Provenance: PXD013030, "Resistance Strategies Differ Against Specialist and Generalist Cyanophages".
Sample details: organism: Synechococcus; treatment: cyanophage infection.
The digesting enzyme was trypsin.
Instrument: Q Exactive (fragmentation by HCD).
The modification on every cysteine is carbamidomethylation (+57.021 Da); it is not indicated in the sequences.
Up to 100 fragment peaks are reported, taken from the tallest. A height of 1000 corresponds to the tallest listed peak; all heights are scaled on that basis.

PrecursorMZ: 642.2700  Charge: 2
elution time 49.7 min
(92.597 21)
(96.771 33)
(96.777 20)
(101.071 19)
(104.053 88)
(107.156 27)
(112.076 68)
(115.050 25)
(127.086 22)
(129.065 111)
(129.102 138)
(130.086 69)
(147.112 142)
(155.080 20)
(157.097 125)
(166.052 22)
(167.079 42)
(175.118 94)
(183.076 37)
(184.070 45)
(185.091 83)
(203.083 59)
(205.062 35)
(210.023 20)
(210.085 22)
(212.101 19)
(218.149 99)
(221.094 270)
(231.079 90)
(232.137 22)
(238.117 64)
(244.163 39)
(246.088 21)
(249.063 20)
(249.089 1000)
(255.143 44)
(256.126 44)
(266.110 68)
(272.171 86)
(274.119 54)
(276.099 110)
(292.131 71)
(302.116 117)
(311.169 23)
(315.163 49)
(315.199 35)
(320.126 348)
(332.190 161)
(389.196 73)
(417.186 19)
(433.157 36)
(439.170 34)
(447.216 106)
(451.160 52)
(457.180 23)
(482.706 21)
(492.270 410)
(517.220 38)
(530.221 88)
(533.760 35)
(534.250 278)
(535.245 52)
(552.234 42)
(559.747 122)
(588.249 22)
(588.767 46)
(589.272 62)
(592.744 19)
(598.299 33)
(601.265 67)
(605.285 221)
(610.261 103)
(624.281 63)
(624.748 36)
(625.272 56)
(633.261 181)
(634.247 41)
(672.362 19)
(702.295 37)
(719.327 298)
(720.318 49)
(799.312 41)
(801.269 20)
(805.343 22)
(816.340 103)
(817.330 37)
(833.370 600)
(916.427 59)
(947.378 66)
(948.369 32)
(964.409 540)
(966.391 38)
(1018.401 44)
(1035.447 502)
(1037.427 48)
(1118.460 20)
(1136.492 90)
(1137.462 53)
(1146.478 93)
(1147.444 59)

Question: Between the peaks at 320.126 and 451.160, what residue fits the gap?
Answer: They sit 131.034 apart, and that matches methionine (M) (residue mass 131.040).

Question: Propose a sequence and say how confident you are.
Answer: M(+15.99)TAMNNASDNAK
Match confidence: 0.99
Could also be: none in contention

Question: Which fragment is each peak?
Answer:
imm(M): 104.05
y1-H2O+: 129.10
y1-NH3+: 130.09
y1+: 147.11
b2-CH4SO+: 185.09
AM internal: 203.08
y2+: 218.15
a2+: 221.09
b2-H2O+: 231.08
MN internal: 246.09
b2+: 249.09
b3-CH4SO+: 256.13
a3+: 292.13
b3-H2O+: 302.12
y3-NH3+: 315.16
b3+: 320.13
y3+: 332.19
y8++: 417.19
b4-H2O+: 433.16
y4+: 447.22
b4+: 451.16
y9++: 482.71
y5-NH3+: 517.22
y5+: 534.25
y11-H2O++: 559.75
y6+: 605.29
prec-H2O++: 633.26
y7-NH3+: 702.30
y7+: 719.33
y8-NH3+: 816.34
y8+: 833.37
y9-NH3+: 947.38
y9+: 964.41
y10+: 1035.45
y11+: 1136.49

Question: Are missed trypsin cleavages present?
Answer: No site was missed.

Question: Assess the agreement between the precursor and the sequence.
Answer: We calculate m/z 642.2714, so the error is -2.1 ppm.

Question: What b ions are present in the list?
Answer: b2, b3 and b4.